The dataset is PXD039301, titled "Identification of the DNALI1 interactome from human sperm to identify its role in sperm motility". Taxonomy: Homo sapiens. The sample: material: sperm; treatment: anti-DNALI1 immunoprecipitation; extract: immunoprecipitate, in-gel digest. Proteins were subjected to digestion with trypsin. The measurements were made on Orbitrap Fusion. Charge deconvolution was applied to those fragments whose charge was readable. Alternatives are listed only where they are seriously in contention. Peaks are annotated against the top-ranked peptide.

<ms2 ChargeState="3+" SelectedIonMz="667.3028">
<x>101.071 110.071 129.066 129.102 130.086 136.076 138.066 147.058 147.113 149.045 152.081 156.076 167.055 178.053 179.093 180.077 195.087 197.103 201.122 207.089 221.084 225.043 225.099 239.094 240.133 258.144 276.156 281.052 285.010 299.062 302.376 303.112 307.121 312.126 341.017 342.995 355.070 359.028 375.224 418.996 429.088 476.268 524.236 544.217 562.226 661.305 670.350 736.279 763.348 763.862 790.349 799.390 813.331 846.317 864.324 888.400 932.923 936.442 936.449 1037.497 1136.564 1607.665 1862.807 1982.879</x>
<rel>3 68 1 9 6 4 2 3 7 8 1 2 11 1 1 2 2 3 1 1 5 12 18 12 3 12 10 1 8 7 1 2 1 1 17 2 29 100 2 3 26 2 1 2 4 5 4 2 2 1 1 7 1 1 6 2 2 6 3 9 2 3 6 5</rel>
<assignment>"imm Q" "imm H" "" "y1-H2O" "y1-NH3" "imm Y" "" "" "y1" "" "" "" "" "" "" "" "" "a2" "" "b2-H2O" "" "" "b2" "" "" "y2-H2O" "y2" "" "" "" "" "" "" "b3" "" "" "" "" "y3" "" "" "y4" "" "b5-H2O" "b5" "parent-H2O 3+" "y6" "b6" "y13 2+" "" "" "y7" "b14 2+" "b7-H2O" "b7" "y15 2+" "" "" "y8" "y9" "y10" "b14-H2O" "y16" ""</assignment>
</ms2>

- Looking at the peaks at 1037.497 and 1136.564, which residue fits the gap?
  A residue mass of 99.068, that of valine (V), matches the observed gap of 99.067.

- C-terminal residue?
  It is lysine (K).

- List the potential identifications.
  HSSYSC[Propionamide]QVTHEGHTVEK
ID confidence: 90%

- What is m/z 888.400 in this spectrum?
  The ion y15 2+ gives the peak at m/z 888.400; it corresponds to the last 15 residues (SYSCQVTHEGHTVEK), charge 2+.

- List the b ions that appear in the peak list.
  b2, b3, b5, b6, b7 and b14.

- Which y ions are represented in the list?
  y1, y2, y3, y4, y6, y7, y8, y9, y10, y13, y15 and y16.